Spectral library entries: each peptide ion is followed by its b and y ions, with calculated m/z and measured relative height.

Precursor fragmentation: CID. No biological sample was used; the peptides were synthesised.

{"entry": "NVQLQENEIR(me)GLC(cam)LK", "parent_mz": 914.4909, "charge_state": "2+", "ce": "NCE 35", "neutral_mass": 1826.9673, "mass_to_charge": [260.197, 342.177, 420.228, 437.271, 455.261, 501.792, 533.312, 558.813, 583.320, 590.333, 619.828, 623.335, 648.339, 687.364, 704.881, 712.362, 743.906, 760.450, 784.896, 807.935, 826.405, 841.438, 857.469, 873.534, 955.448, 1002.576, 1068.532, 1116.619, 1238.649, 1245.662, 1295.670, 1373.721, 1408.754, 1486.805, 1568.785, 1614.863, 1681.869], "relInt": [2, 32, 41, 4, 22, 1, 7, 2, 6, 50, 18, 5, 20, 23, 11, 11, 36, 63, 18, 79, 9, 13, 45, 77, 20, 24, 15, 100, 55, 98, 11, 85, 92, 56, 26, 15, 22], "ion": ["y2", "b3", "y3", "y7^2+", "b4", "y8^2+", "y4", "y9^2+", "b5", "y5", "b10^2+", "y10^2+", "b11^2+", "y11^2+", "b12^2+", "b6", "y12^2+", "y6", "b13^2+", "y13^2+", "b7", "b14^2+", "y14^2+", "y7", "b8", "y8", "b9", "y9", "b10", "y10", "b11", "y11", "b12", "y12", "b13", "y13", "b14"]}

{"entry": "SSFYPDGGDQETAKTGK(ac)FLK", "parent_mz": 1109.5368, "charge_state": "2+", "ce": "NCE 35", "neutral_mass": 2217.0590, "mass_to_charge": [322.140, 407.265, 485.203, 577.371, 634.392, 646.864, 697.283, 704.378, 732.888, 735.440, 754.304, 761.399, 792.844, 818.912, 863.535, 867.439, 906.408, 926.353, 934.572, 948.971, 1022.505, 1035.620, 1036.484, 1054.411, 1066.021, 1164.662, 1183.454, 1284.501, 1292.721, 1355.539, 1407.748, 1464.769, 1483.634, 1521.791, 1584.681, 1636.818, 1641.703, 1733.870, 1811.808, 1958.877], "relInt": [2, 3, 5, 1, 7, 2, 2, 1, 1, 16, 1, 33, 1, 4, 14, 100, 1, 8, 10, 22, 13, 17, 9, 2, 5, 7, 4, 2, 29, 4, 6, 6, 3, 32, 4, 4, 1, 41, 4, 2], "ion": ["b3", "y3", "b4", "y4", "y5", "y11^2+", "b6", "y12^2+", "y13^2+", "y6", "b7", "y14^2+", "b15^2+", "y15^2+", "y7", "y16^2+", "b17^2+", "b9", "y8", "y17^2+", "y18^2+", "y9", "b19^2+", "b10", "y19^2+", "y10", "b11", "b12", "y11", "b13", "y12", "y13", "b14", "y14", "b15", "y15", "b16", "y16", "b17", "b18"]}

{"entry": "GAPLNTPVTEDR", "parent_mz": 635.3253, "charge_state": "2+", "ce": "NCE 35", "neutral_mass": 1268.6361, "mass_to_charge": [290.146, 339.203, 453.246, 520.236, 554.293, 571.296, 716.357, 750.414, 817.405, 931.448, 1044.532], "relInt": [1, 2, 2, 2, 6, 100, 12, 1, 8, 8, 1], "ion": ["y2", "b4", "b5", "y4", "b6", "y10^2+", "y6", "b8", "y7", "y8", "y9"]}

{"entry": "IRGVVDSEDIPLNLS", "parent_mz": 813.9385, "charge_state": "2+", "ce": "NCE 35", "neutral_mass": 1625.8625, "mass_to_charge": [525.351, 543.314, 640.378, 647.854, 656.398, 704.875, 757.396, 761.417, 856.452, 971.479, 987.499, 1084.563, 1102.526, 1294.700, 1408.743], "relInt": [5, 53, 4, 2, 3, 23, 2, 53, 2, 7, 2, 100, 1, 5, 2], "ion": ["b5", "y5", "b6", "b12^2+", "y6", "b13^2+", "y14^2+", "b14^2+", "b8", "b9", "y9", "b10", "y10", "b12", "b13"]}

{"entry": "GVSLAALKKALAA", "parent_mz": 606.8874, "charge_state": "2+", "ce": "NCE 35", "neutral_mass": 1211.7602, "mass_to_charge": [244.129, 274.176, 301.205, 345.213, 357.213, 357.747, 370.737, 393.266, 428.250, 428.784, 434.784, 470.303, 473.308, 485.326, 499.287, 526.845, 528.842, 562.364, 578.377, 601.403, 612.372, 714.487, 740.466, 785.524, 856.561, 868.561, 939.599, 969.646, 1052.683, 1056.678], "relInt": [12, 3, 1, 2, 5, 1, 2, 6, 18, 18, 3, 9, 32, 29, 17, 54, 100, 33, 8, 20, 11, 42, 4, 72, 54, 18, 23, 4, 12, 5], "ion": ["b3", "y3", "y6^2+", "y4", "b4", "y7^2+", "b8^2+", "y8^2+", "b5", "y9^2+", "b9^2+", "b10^2+", "y5", "y10^2+", "b6", "b11^2+", "y11^2+", "b12^2+", "y12^2+", "y6", "b7", "y7", "b8", "y8", "y9", "b9", "b10", "y10", "b11", "y11"]}

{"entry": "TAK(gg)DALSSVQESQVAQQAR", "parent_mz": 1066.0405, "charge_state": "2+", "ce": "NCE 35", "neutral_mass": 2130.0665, "mass_to_charge": [374.215, 415.230, 502.273, 508.760, 530.257, 572.789, 573.310, 601.294, 622.810, 672.379, 714.378, 730.355, 765.897, 800.437, 801.410, 815.408, 887.469, 888.442, 943.466, 979.998, 987.511, 1015.517, 1016.512, 1115.569, 1144.571, 1243.639, 1244.612, 1330.671, 1331.644, 1417.703, 1459.702, 1530.787, 1558.771, 1601.824, 1629.808, 1716.851, 1757.866, 1885.925, 1956.962, 1958.989], "relInt": [13, 11, 32, 1, 14, 1, 86, 14, 2, 39, 45, 1, 2, 30, 36, 5, 74, 39, 4, 43, 48, 2, 53, 22, 99, 33, 54, 62, 52, 100, 16, 25, 44, 28, 19, 21, 15, 9, 12, 4], "ion": ["y3", "b3", "y4", "y9^2+", "b4", "y10^2+", "y5", "b5", "b11^2+", "y6", "b6", "b13^2+", "y14^2+", "y7", "b7", "b15^2+", "y8", "b8", "b17^2+", "y17^2+", "b9", "y18^2+", "y9", "b10", "y10", "y11", "b11", "y12", "b12", "y13", "b13", "y14", "b14", "y15", "b15", "y16", "b16", "b17", "b18", "y17"]}

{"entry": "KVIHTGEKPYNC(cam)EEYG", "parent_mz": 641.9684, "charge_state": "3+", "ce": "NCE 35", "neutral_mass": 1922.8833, "mass_to_charge": [239.103, 447.264, 478.314, 577.322, 714.359, 723.796, 765.425, 771.261, 778.880, 843.401, 898.401, 924.933, 1031.377], "relInt": [22, 10, 2, 5, 5, 2, 2, 5, 22, 100, 5, 15, 2], "ion": ["y2", "b8^2+", "b4", "b10^2+", "b12^2+", "y12^2+", "b7", "y6", "b13^2+", "b14^2+", "y15^2+", "b15^2+", "y8"]}

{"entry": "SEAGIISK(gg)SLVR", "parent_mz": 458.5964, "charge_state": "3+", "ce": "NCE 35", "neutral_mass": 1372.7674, "mass_to_charge": [175.119, 217.082, 274.187, 288.119, 345.140, 358.724, 387.271, 402.240, 450.743, 474.303, 515.324, 543.835, 550.801, 571.309, 579.354, 643.875, 658.341, 716.441, 803.473, 916.557], "relInt": [4, 24, 8, 5, 1, 9, 5, 19, 3, 15, 3, 23, 1, 4, 100, 3, 1, 3, 5, 1], "ion": ["y1", "b2", "y2", "b3", "b4", "y5^2+", "y3", "y6^2+", "b8^2+", "y4", "y8^2+", "y9^2+", "b10^2+", "b6", "y10^2+", "y11^2+", "b7", "y5", "y6", "y7"]}

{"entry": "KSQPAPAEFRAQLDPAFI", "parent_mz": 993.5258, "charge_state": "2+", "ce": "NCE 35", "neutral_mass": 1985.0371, "mass_to_charge": [344.193, 447.260, 512.283, 562.287, 653.843, 656.344, 680.373, 712.886, 737.888, 770.399, 773.407, 809.415, 818.926, 821.933, 854.444, 927.979, 929.478, 956.484, 1030.568, 1112.585, 1177.636, 1183.622, 1306.679, 1311.680, 1424.765, 1474.769, 1539.791, 1545.806, 1642.859], "relInt": [3, 35, 5, 2, 5, 2, 2, 5, 3, 100, 2, 9, 3, 9, 23, 62, 17, 3, 6, 3, 14, 3, 5, 5, 8, 27, 79, 3, 24], "ion": ["b3", "y4", "b5", "y5", "y11^2+", "b12^2+", "b7", "b13^2+", "y13^2+", "b14^2+", "y14^2+", "b8", "b15^2+", "y15^2+", "b16^2+", "b17^2+", "y17^2+", "b9", "y9", "b10", "y10", "b11", "y11", "b12", "b13", "y13", "b14", "y14", "y15"]}